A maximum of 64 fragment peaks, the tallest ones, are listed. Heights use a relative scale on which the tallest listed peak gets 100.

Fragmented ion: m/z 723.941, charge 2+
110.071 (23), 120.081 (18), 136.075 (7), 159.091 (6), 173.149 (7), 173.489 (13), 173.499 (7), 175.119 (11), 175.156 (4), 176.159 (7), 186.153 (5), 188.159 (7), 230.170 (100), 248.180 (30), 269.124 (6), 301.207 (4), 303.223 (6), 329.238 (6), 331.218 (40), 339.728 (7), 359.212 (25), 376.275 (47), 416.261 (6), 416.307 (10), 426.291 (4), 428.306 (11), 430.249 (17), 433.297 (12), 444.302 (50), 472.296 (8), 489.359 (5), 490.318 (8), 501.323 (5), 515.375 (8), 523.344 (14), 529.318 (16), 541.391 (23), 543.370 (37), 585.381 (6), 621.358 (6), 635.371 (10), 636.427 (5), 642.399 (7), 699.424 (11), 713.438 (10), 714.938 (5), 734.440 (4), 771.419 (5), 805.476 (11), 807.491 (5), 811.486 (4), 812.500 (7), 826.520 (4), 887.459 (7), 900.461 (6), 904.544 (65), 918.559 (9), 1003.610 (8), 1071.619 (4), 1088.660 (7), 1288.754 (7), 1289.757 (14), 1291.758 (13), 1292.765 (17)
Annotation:
376.275 y1 +K[+229.1629]
490.318 y2 +N
621.358 y3 +M
734.440 y4 +I
1088.660 y7 +ILQ
359.212 b1 +[+229.1629]-E
472.296 b2 +I
585.381 b3 +L
713.438 b4 +Q
826.520 b5 +I
331.218 a1
444.302 a2
714.938 prec-H2O²⁺
230.170 whole tag
Rank 1: [+229.1629]-EILQIMNK[+229.1629], probability 99%
Calculated mass: 1445.8682 Da | Explained intensity: 36% | Bonds covered: 7 of 7 | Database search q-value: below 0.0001 | Observed mass: 1445.867 Da
Probably mixed in: [+229.1629]-TIVPGNIFK[+229.1629]/2 at m/z 723.96, with y2 523.344, b3 543.370, y3 636.427, y5 807.491, b6 811.486, y6 904.544, y7 1003.610

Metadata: Sampled organism(s): Sus scrofa domesticus. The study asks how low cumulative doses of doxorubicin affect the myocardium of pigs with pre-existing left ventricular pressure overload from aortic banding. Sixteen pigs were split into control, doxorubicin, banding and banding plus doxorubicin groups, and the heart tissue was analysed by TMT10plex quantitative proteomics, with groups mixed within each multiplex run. Sample details: strain: Large White; material: myocardial tissue. The enzyme used for digestion was trypsin. Instrument: Orbitrap Fusion; fragmentation: HCD.